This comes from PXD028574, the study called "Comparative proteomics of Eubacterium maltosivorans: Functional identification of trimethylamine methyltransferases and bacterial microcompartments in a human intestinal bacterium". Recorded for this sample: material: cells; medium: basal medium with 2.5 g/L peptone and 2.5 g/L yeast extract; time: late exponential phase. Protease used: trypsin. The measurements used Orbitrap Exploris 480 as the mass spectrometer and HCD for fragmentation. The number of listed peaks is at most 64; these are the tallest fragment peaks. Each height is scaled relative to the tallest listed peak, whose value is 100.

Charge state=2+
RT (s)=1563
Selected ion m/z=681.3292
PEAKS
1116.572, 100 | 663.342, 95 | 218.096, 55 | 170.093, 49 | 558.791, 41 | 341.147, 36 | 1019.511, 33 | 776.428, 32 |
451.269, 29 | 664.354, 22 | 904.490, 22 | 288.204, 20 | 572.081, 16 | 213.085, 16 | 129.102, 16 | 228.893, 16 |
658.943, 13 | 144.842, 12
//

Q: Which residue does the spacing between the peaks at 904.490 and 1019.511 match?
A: The residue matching the gap of 115.021 is aspartate (D), residue mass 115.027.

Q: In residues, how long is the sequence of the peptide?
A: The peptide has 11 residues.

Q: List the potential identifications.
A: NMPDQLPDIYR
Certainty: 99%

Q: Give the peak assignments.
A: 213.085 = int. PD, 218.096 = a2, 341.147 = int. PDQ, 451.269 = y3, 558.791 = y9(2+), 663.342 = y5, 776.428 = y6, 904.490 = y7, 1019.511 = y8, 1116.572 = y9

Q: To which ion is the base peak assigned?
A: At m/z 1116.572 the ion is y9, which denotes the last 9 residues (PDQLPDIYR), charge 1+.